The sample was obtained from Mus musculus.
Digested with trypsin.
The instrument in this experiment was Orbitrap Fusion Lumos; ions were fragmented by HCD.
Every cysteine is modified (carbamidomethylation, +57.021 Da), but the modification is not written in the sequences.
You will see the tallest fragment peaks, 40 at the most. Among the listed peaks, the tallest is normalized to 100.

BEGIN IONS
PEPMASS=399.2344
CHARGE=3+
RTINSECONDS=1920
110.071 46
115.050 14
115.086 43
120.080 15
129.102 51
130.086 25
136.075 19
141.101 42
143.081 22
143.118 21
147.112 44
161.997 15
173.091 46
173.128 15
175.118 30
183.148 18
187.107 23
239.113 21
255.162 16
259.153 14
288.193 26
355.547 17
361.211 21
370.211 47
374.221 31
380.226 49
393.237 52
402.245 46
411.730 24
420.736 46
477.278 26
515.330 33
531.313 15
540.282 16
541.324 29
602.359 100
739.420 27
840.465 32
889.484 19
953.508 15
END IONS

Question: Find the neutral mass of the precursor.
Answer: In daltons, 1194.681, from (m/z − 1.00728) × 3.

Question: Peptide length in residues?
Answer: The peptide is 9 residues long.

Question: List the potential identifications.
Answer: K(gg)LTHSLNIR
Match confidence: 99%

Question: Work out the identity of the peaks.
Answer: 110.071 imm. H; 175.118 y1; 239.113 internal TH; 361.211 y6-H2O^2+; 370.211 y6^2+; 402.245 y3; 411.730 y7-H2O^2+; 420.736 y7^2+; 477.278 y8^2+; 515.330 y4; 602.359 y5; 739.420 y6; 840.465 y7

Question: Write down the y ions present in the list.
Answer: y1, y3, y4, y5, y6, y7 and y8.

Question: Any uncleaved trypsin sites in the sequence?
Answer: None.

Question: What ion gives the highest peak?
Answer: The ion observed at m/z 602.359 is y5. It represents the last 5 residues (SLNIR), charge 1+.